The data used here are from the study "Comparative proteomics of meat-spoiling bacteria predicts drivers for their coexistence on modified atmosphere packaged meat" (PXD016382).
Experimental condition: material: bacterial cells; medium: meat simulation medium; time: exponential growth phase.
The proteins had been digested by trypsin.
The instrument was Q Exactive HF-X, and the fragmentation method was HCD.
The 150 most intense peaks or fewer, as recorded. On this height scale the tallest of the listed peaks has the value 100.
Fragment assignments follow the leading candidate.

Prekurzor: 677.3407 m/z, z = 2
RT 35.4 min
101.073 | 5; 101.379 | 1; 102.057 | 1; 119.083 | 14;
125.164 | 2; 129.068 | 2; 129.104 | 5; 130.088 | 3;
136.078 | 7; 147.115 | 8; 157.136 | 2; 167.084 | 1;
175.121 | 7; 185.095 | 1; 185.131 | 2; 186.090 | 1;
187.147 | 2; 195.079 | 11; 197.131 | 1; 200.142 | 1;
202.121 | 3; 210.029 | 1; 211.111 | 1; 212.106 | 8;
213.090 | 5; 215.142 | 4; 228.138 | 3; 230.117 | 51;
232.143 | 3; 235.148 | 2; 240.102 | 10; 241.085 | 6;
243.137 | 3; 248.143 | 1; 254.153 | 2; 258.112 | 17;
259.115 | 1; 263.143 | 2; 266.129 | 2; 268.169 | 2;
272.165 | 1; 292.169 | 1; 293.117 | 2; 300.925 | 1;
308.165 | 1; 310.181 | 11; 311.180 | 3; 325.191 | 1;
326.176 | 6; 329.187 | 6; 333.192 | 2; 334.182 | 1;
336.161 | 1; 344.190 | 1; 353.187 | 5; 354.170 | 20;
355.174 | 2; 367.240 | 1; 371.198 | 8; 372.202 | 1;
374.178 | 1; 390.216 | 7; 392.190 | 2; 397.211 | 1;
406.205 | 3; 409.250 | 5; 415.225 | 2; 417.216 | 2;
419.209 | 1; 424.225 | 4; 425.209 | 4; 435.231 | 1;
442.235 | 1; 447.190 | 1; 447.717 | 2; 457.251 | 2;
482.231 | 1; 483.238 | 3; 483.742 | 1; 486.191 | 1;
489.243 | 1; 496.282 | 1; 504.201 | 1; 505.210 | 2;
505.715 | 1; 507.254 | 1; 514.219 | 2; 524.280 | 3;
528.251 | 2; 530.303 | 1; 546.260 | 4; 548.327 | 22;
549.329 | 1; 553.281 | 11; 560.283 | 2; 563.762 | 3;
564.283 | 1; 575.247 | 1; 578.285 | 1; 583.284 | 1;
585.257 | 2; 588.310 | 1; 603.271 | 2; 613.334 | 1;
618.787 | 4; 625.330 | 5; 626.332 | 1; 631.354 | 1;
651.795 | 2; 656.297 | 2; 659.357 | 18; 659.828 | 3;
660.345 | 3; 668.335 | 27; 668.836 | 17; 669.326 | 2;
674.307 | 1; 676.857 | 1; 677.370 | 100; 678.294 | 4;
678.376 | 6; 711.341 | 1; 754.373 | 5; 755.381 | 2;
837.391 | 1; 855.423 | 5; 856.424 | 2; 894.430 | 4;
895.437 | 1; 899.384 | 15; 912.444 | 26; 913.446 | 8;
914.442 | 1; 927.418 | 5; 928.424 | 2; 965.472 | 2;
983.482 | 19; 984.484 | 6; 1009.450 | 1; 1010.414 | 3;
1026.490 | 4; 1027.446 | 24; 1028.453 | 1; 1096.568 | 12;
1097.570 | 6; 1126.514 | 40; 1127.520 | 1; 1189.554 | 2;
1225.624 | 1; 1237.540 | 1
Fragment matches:
  101.073 a1
  102.057 E immonium
  129.068 internal AG
  129.104 y1-18
  130.088 y1-17
  136.078 Y immonium
  147.115 y1
  157.136 internal LA-28
  185.131 internal LA
  215.142 internal EL-28
  230.117 a2
  235.148 internal VY-28
  240.102 b2-18
  241.085 b2-17
  243.137 internal EL
  258.112 b2
  259.115 b2 13C
  263.143 internal VY
  292.169 y2-18
  310.181 y2
  353.187 b3-18
  354.170 b3-17
  355.174 b3-17 13C
  371.198 b3
  372.202 b3 13C
  409.250 y3
  419.209 y7-18^2
  424.225 b4-18
  425.209 b4-17
  442.235 b4
  447.717 y8-18^2
  482.231 b5-17
  483.238 y9-18^2
  483.742 y9-18^2 13C
  507.254 y4-17
  524.280 y4
  583.284 b6-17
  625.330 y5
  626.332 y5 13C
  668.335 precursor-18^2
  668.836 precursor-18^2 13C
  711.341 b7-18
  754.373 y6
  755.381 y6 13C
  855.423 y7
  856.424 y7 13C
  894.430 y8-18
  895.437 y8-18 13C
  912.444 y8
  913.446 y8 13C
  914.442 y8 13C2
  927.418 b9-18
  928.424 b9-18 13C
  965.472 y9-18
  983.482 y9
  984.484 y9 13C
  1026.490 b10-18
  1096.568 y10
  1097.570 y10 13C
  1189.554 b11-18
  1225.624 y11
Potential peptides:
1. QELAGTETDVYK: 99%
Calculated monoisotopic mass: 1352.6460 Da
Error: +15.4 ppm
Cleavages seen: 11 of 11
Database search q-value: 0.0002
Protein match: ABC transporter permease (oppC, A0A1D2KNP5)
Observed mass: 1352.667 Da
Order not fixed by the main ion series: none